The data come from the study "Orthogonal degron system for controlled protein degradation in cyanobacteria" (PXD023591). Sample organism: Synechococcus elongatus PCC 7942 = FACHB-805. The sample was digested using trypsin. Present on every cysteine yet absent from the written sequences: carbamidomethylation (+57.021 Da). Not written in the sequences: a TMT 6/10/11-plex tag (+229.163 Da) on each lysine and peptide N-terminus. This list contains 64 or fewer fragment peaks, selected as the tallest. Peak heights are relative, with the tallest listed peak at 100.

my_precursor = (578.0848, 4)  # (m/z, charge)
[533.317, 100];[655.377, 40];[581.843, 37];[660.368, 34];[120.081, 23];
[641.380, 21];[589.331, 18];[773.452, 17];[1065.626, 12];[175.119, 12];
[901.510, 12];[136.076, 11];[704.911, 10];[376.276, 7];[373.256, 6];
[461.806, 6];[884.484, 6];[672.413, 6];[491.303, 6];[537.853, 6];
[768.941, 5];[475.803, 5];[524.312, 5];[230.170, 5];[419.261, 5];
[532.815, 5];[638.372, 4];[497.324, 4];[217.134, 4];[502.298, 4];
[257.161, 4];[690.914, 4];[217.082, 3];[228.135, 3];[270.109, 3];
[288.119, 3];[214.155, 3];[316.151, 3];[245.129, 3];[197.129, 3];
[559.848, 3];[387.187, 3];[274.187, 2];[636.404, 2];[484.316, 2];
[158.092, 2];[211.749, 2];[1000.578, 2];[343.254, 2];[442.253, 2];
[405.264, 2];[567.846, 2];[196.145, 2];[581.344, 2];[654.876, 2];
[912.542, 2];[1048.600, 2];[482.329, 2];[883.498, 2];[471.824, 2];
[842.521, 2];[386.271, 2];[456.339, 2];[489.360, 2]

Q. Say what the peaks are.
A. {"y1+ +R": 175.12, "y2+ +V": 274.19, "y3+ +V": 373.26, "y4+ +E": 502.30, "y5+ +S": 589.33, "y6+ +A": 660.37, "y7+ +I": 773.45, "y8+ +Q": 901.51, "y9+ +V": 1000.58, "b1+ +R": 386.27, "b6++": 419.26, "b7++ +L": 475.80, "b8+ +D": 1065.63, "b8++": 533.32, "b9++ +P": 581.84, "b10++ +F": 655.38, "b11++ +V": 704.91, "b12++ +Q": 768.94, "y1-NH3+": 158.09, "y2-NH3+": 257.16, "y8-H2O+": 883.50, "y8-NH3+": 884.48, "y8-H2O++": 442.25, "b2-NH3+": 482.33, "b4-NH3+": 636.40, "b8-NH3+": 1048.60, "b8-H2O++": 524.31, "int(SE)": 217.08, "int(PF-CO)": 217.13, "int(VQ)": 228.14, "int(PF)": 245.13, "int(ASE-H2O)": 270.11, "int(ASE)": 288.12, "int(SLD)": 316.15, "int(ASEV)": 387.19, "immonium F": 120.08, "cleaved tag": 230.17}

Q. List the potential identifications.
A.
* RLPGPSLDPFVQIASEVVR (99%)

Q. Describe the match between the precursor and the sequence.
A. The expected m/z is 578.0849, making the error -0.2 ppm.